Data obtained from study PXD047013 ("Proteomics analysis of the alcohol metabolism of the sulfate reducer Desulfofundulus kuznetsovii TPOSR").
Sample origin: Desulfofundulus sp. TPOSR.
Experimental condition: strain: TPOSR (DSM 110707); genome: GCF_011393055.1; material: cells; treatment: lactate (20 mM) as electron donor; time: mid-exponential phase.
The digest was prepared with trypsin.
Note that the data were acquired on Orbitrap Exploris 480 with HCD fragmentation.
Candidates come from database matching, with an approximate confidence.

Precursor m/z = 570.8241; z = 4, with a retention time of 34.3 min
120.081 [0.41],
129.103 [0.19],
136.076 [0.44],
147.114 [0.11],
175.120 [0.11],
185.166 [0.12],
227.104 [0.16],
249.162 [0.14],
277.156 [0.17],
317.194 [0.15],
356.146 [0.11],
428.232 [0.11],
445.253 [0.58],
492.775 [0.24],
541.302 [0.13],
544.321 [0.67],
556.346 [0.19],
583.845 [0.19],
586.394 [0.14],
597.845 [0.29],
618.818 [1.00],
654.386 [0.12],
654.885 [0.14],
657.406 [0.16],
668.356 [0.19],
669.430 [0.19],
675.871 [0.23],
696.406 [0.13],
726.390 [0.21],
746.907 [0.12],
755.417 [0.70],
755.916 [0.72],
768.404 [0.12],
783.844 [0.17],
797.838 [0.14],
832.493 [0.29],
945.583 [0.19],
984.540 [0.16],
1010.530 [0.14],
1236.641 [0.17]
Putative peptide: KLINSLYIVPEELEQHNLK, probability 90%
Mods: none
Formula: C104H170N26O31
Monoisotopic mass: 2279.2525 Da
Source protein: 2-oxoglutarate ferredoxin oxidoreductase subunit alpha (SAMN02745219_02230, A0A1M6I7F4)
Observed mass: 2279.267 Da
Residues whose order the peaks leave open: K1-S5, P10-E11, E12-L13, E14-L18
Ion assignments:
m/z 147.114: y1
m/z 768.404: y6
m/z 1010.530: y8
m/z 1236.641: y10
m/z 618.818: y10++
m/z 668.356: y11++
m/z 556.346: b5
m/z 669.430: b6
m/z 832.493: b7
m/z 945.583: b8
m/z 129.103: y1-H2O
m/z 356.146: int. PEE
m/z 136.076: imm. Y
Another precursor seems to contribute: VNIVLHGHNPILSDIIVQAAR (4+, m/z 570.58): y1 175.120, y3 317.194, y4 445.253, y5 544.321, y6 657.406, b9 984.540